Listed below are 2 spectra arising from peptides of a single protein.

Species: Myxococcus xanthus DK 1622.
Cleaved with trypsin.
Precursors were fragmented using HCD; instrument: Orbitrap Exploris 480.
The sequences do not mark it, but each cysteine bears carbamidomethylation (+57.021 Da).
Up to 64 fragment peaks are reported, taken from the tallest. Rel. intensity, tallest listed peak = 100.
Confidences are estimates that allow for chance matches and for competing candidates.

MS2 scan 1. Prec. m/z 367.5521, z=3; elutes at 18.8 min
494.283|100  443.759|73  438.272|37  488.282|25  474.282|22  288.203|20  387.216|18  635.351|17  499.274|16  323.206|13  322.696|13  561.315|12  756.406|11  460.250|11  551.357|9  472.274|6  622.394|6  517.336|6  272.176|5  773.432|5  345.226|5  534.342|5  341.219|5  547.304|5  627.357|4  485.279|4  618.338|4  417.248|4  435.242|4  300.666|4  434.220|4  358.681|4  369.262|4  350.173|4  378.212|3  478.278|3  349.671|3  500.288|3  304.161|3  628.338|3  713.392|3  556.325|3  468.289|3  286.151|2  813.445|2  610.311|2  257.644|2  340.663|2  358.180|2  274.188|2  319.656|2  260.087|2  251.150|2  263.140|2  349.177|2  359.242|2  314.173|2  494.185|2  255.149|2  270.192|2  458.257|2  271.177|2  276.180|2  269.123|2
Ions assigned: 304.161: y2, 322.696: y5++, 773.432: y6, 387.216: y6++, 443.759: y7++, 494.283: y8++, 286.151: y2-H2O, 556.325: y4-NH3, 627.357: y5-NH3, 756.406: y6-NH3, 378.212: y6-H2O++, 435.242: y7-NH3++, 485.279: y8-H2O++, 270.192: int(LR), 314.173: int(IEA)
Best match: LTIEALRER
Confidence: 99%

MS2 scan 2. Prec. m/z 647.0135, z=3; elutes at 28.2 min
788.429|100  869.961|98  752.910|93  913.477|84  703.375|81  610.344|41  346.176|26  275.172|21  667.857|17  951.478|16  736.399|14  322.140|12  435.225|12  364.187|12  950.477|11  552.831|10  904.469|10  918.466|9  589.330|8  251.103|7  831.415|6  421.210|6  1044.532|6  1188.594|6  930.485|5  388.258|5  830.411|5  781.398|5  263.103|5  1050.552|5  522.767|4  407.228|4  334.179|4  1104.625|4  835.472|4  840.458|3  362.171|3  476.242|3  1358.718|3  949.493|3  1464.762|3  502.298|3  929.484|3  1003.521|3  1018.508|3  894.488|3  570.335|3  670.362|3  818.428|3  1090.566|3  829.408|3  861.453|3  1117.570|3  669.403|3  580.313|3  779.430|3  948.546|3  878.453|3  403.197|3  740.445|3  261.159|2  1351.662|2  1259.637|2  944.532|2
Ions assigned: 275.172: y3, 388.258: y4, 502.298: y5, 589.330: y6, 736.399: y7, 835.472: y8, 948.546: y9, 552.831: y10++, 610.344: y11++, 667.857: y12++, 703.375: y13++, 752.910: y14++, 788.429: y15++, 869.961: y16++, 580.313: y16+++, 913.477: y17++, 364.187: b3, 435.225: b4, 861.453: b16++, 779.430: y15-H2O++, 904.469: y17-H2O++, 346.176: b3-H2O, 407.228: a4, 251.103: int(SY), 322.140: int(SYA), 334.179: int(YAV), 421.210: int(SYAV)
Best match: LSYAVADDRLVFSNIGAK
Confidence: 99%

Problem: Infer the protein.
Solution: Cyclic nucleotide-binding domain protein (MXAN_6249, Q1CYZ5).

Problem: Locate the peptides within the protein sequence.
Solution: LSYAVADDRLVFSNIGAK (62-79), LTIEALRER (285-293).

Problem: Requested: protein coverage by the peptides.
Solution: Coverage = 27/465 residues = 6%.